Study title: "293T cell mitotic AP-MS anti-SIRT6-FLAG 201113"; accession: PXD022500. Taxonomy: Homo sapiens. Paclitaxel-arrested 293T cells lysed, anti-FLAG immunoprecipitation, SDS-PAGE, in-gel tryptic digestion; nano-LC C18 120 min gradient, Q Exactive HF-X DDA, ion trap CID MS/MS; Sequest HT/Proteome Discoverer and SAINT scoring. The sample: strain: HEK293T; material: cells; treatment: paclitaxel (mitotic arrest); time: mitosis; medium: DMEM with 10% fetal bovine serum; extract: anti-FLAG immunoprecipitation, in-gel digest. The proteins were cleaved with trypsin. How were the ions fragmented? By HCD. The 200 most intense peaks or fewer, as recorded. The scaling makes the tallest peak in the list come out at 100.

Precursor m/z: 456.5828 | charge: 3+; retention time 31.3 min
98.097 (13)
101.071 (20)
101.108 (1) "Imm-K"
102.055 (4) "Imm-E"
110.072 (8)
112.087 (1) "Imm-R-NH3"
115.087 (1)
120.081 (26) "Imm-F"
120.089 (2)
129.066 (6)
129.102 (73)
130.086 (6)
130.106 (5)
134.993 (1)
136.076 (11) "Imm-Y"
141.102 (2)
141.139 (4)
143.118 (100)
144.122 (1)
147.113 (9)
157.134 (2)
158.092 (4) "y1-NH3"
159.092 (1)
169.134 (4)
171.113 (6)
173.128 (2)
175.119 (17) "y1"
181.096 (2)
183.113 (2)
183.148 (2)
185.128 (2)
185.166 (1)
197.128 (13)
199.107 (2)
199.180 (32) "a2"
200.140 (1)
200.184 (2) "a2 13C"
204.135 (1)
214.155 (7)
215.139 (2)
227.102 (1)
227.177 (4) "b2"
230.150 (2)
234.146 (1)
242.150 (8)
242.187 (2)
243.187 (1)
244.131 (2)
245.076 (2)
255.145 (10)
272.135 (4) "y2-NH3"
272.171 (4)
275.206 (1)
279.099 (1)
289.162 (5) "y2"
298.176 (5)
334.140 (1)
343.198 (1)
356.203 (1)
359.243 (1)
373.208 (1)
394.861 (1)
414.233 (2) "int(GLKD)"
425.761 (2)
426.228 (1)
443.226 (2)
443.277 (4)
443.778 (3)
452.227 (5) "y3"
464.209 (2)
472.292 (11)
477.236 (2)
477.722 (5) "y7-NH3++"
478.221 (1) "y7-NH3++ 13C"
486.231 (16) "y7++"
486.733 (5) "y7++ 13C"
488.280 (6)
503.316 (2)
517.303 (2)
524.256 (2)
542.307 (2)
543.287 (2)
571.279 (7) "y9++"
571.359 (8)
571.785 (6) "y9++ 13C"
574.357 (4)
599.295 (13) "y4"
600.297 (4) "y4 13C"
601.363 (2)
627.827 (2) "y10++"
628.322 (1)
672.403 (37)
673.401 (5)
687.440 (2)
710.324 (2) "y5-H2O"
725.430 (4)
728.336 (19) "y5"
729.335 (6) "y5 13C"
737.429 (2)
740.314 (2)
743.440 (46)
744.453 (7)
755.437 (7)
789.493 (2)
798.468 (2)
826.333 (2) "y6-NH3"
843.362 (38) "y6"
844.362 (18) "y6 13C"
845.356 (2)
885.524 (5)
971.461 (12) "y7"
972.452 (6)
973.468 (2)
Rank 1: IIGLKDEFYNR (high, 99%)
Formula: C63H98N16O18 | Precursor error: +1.5 ppm | Share of listed intensity explained: 34% | Backbone bonds with an ion: 9 of 10